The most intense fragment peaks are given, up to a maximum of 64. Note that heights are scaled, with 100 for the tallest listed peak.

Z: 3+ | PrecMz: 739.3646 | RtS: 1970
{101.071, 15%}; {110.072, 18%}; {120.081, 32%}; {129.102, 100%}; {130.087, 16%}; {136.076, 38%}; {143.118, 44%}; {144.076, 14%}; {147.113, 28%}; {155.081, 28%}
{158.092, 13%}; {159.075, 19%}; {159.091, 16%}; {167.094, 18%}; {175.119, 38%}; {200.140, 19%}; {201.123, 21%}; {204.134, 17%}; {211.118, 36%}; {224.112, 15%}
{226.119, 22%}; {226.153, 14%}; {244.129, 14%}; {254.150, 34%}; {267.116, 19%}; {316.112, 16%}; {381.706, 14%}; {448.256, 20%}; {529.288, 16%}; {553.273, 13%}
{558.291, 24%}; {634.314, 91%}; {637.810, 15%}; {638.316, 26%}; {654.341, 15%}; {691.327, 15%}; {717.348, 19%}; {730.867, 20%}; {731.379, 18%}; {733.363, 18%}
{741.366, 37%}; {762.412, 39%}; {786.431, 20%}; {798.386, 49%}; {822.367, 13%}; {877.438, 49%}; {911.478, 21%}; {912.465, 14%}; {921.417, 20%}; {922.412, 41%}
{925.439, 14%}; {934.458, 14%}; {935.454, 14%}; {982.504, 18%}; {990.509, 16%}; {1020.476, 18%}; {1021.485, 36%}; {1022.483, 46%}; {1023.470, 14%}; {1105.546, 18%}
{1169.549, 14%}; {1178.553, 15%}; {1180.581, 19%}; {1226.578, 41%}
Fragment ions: 175.119 [y1]; 448.256 [y4]; 634.314 [y6]; 762.412 [y7]; 381.706 [y7^2]; 877.438 [y8]; 990.509 [y9]; 1105.546 [y10]; 553.273 [y10^2]; 529.288 [b4]; 741.366 [b6]; 798.386 [b7]; 911.478 [b8]; 982.504 [b9]; 1226.578 [b11]; 934.458 [b17^2]; 1021.485 [b19^2]; 158.092 [y1-NH3]; 925.439 [b17-H2O^2]; 101.071 [a1]; 733.363 [precursor-H2O^3]; 316.112 [internal AED]; 120.081 [imm. F]
ID: [+57.0215]-ARPFPDGLAEDIDKGEVSSR
Conf.: 30%
Other contenders: ARPFPD[+57.0215]GLAEDIDKGEVSSR - 15%
The fragments leave the site open.

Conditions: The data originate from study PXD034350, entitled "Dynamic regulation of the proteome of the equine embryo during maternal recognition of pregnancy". Sample origin: Equus caballus. Experimental condition: material: embryo (conceptus). The digestion used trypsin. Instrument: Q Exactive HF (fragmentation by HCD).